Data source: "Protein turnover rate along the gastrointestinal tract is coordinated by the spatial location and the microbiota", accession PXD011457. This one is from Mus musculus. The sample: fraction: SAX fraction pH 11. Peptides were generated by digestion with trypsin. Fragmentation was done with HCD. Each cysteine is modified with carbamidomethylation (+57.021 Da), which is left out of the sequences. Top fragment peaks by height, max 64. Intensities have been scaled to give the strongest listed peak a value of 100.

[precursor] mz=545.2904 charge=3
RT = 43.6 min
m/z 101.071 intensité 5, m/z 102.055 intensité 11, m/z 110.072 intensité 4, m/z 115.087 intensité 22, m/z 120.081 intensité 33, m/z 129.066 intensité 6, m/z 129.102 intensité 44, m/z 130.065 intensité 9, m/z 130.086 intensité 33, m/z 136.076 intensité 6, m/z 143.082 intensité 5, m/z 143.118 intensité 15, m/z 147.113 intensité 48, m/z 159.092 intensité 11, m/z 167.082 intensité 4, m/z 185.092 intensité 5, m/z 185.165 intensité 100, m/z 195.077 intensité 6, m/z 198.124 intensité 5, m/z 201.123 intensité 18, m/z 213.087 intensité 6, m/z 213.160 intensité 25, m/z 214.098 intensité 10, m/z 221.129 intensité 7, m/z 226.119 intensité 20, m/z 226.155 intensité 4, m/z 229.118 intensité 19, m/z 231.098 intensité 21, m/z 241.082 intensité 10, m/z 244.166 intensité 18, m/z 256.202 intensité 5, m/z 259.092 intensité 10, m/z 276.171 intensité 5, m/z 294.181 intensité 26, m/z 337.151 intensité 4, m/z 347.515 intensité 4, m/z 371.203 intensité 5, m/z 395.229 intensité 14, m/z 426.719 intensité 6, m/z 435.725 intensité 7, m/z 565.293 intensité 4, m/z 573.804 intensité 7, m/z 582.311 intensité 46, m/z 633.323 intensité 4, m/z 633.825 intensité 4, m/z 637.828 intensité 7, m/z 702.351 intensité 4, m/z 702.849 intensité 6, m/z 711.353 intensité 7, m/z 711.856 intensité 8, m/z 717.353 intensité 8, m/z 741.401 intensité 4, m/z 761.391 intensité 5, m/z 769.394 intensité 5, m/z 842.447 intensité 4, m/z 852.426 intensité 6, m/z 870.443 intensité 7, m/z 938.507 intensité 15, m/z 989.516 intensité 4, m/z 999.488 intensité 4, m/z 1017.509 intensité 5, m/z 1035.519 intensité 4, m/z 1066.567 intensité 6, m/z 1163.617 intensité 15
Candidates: {"IVEEPQSNRSVTFK": "99%"}
PTMs: none
Elemental formula: C71H116N20O24
Error: +1.4 ppm
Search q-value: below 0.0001
Stretches of unproven order: I1-V2, S7-V11
Explained peaks: 147.11 = y(1) +K, 294.18 = y(2) +F, 395.23 = y(3) +T, 938.51 = y(8), 1066.57 = y(9) +Q, 1163.62 = y(10) +P, 582.31 = y(10)^2, 711.35 = y(12)^2 +EE, 213.16 = b(2) +IV, 129.10 = y(1)-18, 130.09 = y(1)-17, 276.17 = y(2)-18, 573.80 = y(10)-17^2, 637.83 = y(11)-18^2, 702.35 = y(12)-18^2, 1035.52 = b(9)-18, 185.17 = a(2), 198.12 = internal PQ-28, 201.12 = internal VT, 226.12 = internal PQ, 229.12 = internal VE, 231.10 = internal EE-28, 241.08 = internal EE-18, 259.09 = internal EE, 101.07 = Q immonium, 102.06 = E immonium, 120.08 = F immonium, 702.85 = y(12)-18^2 iso1, 711.86 = y(12)^2 iso1